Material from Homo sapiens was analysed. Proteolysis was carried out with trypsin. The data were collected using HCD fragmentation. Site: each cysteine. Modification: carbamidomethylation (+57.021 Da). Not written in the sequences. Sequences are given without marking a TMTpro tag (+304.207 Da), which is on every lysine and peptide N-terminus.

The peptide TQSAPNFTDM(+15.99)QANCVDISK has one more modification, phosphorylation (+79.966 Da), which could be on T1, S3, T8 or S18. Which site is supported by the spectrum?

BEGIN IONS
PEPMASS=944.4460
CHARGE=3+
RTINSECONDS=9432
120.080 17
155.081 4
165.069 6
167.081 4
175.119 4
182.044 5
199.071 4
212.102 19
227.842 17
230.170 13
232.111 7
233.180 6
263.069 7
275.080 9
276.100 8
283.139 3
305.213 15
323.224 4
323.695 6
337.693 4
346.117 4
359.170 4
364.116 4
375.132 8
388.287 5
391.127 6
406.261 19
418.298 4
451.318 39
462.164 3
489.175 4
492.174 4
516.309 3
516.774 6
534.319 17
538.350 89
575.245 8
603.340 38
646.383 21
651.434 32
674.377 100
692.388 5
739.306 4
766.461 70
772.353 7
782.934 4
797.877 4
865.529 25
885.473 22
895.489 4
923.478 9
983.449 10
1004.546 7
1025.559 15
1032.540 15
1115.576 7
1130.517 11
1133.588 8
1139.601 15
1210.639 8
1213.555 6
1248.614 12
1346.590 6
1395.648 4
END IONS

TQS(+79.97)APNFTDM(+15.99)QANCVDISK, with S3 as the site. Agreement with b_1 at 406.261 and b_2 at 534.319 is found for S3 but not for T1. A modification at S3 accounts for b_4 at 772.353, b_6 at 983.449 and b_7 at 1130.517, whereas one at T8 does not. Ion evidence (y_2 at 538.350, y_3 at 651.434 and y_4 at 766.461) fits S3, not S18.

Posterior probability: 0.99
Interpreted peaks:
| m/z | ion |
|---|---|
| 120.08 | F immonium |
| 212.10 | internal PN |
| 263.07 | internal DM(+15.99) |
| 275.08 | internal NC |
| 276.10 | internal M(+15.99)Q |
| 283.14 | internal APN |
| 305.21 | intact tag |
| 346.12 | internal ANC |
| 359.17 | internal PNF |
| 364.12 | internal TDM(+15.99) |
| 375.13 | internal CVD |
| 391.13 | internal DM(+15.99)Q |
| 406.26 | b_1 |
| 451.32 | y_1 |
| 462.16 | internal DM(+15.99)QA |
| 489.18 | internal NCVD |
| 492.17 | internal TDM(+15.99)Q |
| 516.31 | b_2-H2O |
| 534.32 | b_2 |
| 538.35 | y_2 |
| 575.25 | internal PNFTD |
| 603.34 | b_3-H3PO4 |
| 651.43 | y_3 |
| 674.38 | b_4-H3PO4 |
| 766.46 | y_4 |
| 772.35 | b_4 |
| 865.53 | y_5 |
| 885.47 | b_6-H3PO4 |
| 983.45 | b_6 |
| 1025.56 | y_6 |
| 1032.54 | b_7-H3PO4 |
| 1130.52 | b_7 |
| 1133.59 | b_8-H3PO4 |
| 1139.60 | y_7 |
| 1210.64 | y_8 |
| 1248.61 | b_9-H3PO4 |
| 1346.59 | b_9 |
| 1395.65 | b_10-H3PO4 |